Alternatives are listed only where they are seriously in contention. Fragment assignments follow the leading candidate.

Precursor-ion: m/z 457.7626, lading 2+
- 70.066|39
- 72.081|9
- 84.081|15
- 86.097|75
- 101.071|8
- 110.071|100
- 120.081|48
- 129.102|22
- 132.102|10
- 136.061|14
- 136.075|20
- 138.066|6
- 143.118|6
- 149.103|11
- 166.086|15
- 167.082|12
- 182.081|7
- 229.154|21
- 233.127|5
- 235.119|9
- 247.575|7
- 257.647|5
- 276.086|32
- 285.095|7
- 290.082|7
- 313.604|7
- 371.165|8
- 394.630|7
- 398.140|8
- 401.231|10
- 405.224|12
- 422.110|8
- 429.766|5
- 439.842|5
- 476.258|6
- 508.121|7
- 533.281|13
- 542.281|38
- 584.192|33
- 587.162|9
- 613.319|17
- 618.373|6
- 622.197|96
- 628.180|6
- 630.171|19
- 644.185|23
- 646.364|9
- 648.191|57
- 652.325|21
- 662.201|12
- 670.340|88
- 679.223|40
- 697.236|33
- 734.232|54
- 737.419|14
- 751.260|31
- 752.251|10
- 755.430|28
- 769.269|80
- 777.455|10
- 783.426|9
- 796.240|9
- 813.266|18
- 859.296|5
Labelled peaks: 132.102 y1 +L, 777.455 y8, 235.119 b2 +HP, 405.224 b4 +AV, 542.281 b5 +H, 613.319 b6 +A, 670.340 b7 +G, 783.426 b8 +I, 652.325 b7-H2O, 755.430 a8, 476.258 PAVHA internal, 533.281 PAVHAG internal, 70.066 Imm-P, 72.081 Imm-V, 86.097 Imm-L/I, 110.071 Imm-H
Peptide candidates:
#1 HPAVHAGIL (0.99)
Chemical formula: C42H67N13O10
Cleavages seen: 7 of 8
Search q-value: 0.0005
Protein's organism: Homo sapiens
Precursor neutral mass: 913.511 Da

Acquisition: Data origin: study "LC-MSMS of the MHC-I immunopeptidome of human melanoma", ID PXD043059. The sample was taken from Homo sapiens. The sample: extract: MHC class I immunoprecipitated peptides. These are peptides measured without any protease digest. Measured on orbitrap.